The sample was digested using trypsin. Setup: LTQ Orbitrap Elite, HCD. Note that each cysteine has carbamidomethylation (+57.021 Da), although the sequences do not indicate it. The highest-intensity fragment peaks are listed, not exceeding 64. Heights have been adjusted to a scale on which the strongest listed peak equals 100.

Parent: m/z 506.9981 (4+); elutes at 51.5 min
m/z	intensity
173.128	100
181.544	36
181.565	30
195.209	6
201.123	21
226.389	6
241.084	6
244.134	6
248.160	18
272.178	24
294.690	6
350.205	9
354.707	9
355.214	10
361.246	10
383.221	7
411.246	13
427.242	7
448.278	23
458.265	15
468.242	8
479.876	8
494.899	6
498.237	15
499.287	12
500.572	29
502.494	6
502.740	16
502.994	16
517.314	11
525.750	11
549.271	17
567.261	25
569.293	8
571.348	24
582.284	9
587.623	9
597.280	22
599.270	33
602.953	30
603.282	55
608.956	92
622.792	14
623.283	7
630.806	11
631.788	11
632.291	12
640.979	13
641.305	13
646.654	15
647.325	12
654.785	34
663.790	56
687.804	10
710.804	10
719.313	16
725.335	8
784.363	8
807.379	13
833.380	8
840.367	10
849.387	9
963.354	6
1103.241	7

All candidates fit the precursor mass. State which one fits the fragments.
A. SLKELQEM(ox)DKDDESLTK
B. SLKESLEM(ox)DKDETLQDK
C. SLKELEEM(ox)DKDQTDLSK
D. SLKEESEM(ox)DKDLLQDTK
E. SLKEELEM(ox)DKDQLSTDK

A

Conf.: 99%
Explained peaks: 173.128 (a2); 608.956 (y15^3+); 663.790 (y11^2+); 654.785 (y11-H2O^2+); 599.270 (y10^2+); 571.348 (b5); 448.278 (y4); 201.123 (b2); 248.160 (y2); 719.313 (y12-NH3^2+); 502.740 (parent-NH3^4+); 502.994 (parent-NH3^4+ iso1); 458.265 (b4); 646.654 (y16^3+); 807.379 (y7); 632.291 (y11-CH4SO^2+ iso1); 499.287 (internal-KELQ); 525.750 (y9^2+); 631.788 (y11-CH4SO^2+); 361.246 (y3); 840.367 (y14-NH3^2+); 350.205 (b6^2+); 784.363 (y13^2+); 468.242 (y8^2+); 502.494 (parent-H2O^4+)